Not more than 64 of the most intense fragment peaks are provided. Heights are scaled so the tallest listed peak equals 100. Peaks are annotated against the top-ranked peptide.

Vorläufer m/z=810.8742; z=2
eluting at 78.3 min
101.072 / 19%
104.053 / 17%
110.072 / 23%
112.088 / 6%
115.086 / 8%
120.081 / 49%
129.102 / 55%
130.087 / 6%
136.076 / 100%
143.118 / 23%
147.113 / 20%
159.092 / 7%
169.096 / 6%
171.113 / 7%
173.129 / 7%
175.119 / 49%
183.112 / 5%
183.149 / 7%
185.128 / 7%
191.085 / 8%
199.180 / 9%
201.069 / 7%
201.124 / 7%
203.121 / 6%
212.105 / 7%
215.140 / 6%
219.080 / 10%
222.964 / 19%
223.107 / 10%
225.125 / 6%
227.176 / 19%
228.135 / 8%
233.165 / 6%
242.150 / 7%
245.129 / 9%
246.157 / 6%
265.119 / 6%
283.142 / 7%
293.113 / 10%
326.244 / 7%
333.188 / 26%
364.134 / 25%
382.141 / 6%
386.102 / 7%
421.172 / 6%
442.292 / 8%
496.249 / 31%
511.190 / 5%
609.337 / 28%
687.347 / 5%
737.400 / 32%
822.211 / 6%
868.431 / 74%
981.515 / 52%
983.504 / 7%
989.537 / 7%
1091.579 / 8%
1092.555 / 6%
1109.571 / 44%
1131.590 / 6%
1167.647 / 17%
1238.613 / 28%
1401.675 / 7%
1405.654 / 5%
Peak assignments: y1 (175.12); y2 (246.16); y3 (333.19); y4 (496.25); y5 (609.34); y6 (737.40); y7 (868.43); y8 (981.52); y9 (1109.57); y10 (1238.61); y11 (1401.68); b2 (219.08); b3 (382.14); b4 (511.19); y9-18 (1091.58); y9-17 (1092.56); b2-18 (201.07); b3-18 (364.13); a2 (191.09); internal-QL (242.15); internal-YE-28 (265.12); internal-YE (293.11); internal-YEQ (421.17); imm Q (101.07); imm M (104.05); imm R-17 (112.09); imm Y (136.08)
Best candidate: MSYEQLMQLYSAR as its M+1 isotope (fairly confident)
Modified residues: none | Chemical formula: C70H110N18O22S2 | Bonds covered: 11 of 12 | Source protein: Small ribosomal subunit protein uS19 (RPS15, P62841) | Taxon: Homo sapiens | Order not fixed by the main ion series: M1-S2

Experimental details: Taxonomy: Homo sapiens. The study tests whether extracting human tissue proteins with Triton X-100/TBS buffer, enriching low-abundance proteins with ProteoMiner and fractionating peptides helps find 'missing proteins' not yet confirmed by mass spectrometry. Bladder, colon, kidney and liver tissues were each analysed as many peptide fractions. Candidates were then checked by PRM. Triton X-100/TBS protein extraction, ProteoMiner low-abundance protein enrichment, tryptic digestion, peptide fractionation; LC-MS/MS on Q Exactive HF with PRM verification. MS2 fragmentation method: HCD.